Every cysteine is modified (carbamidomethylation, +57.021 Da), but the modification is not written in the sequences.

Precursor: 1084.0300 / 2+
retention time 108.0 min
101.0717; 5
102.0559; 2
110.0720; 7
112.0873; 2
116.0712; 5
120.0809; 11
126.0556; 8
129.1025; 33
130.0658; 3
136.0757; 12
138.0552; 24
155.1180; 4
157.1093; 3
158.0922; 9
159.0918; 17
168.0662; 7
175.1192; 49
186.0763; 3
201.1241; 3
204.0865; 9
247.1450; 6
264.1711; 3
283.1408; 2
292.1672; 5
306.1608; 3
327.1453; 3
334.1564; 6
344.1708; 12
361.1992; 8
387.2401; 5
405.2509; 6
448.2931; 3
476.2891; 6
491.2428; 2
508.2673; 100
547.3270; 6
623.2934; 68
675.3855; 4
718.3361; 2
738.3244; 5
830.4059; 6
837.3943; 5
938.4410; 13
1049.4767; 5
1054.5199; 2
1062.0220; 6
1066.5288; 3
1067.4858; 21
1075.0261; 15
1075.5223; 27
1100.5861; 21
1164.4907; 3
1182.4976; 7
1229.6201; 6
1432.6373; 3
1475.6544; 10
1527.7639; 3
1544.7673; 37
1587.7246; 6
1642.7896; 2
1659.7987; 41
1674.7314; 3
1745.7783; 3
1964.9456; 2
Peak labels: y3 508.27; y4 623.29; y1 175.12; b15 1659.80; b14 1544.77; p-NH3^2 1075.52; y8 1067.49; b10 1100.59; W immonium 159.09; p-H2O^2 1075.03; y7 938.44; y2-NH3 344.17; Y immonium 136.08; F immonium 120.08; y12-NH3 1475.65; y1-NH3 158.09; y2 361.20; y9 1182.50; b5 547.33; b15^2 830.41; b3 405.25; internal FW 334.16; b11 1229.62; b4 476.29; b2 292.17; b3-H2O 387.24; y8-H2O 1049.48; Q immonium 101.07; y5 738.32; y6 837.39; b6 675.39; y15-NH3 1745.78; internal FW-CO 306.16; y1-H2O 157.11; internal TV 201.12; y9-H2O 1164.49; a4 448.29; a2 264.17; b14-NH3 1527.76; E immonium 102.06; b15-NH3 1642.79; R-NH3 immonium 112.09; y3-NH3 491.24; internal QGP 283.14; y11^2 718.34
Best match: KYIAAQGPRDETVDDFWR
Estimated confidence: 99%
Next best: -
Theoretical neutral mass: 2166.0494 Da | Error: -1.8 ppm | Species: Homo sapiens | Measured neutral mass: 2166.045 Da

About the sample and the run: The material is from Homo sapiens. Sample details: material: peripheral blood mononuclear cells; treatment: untreated control; extract: cytoplasmic proteins; method: LC-MS/MS, Q Exactive. Protease used: trypsin. Tandem mass spectra were obtained by HCD.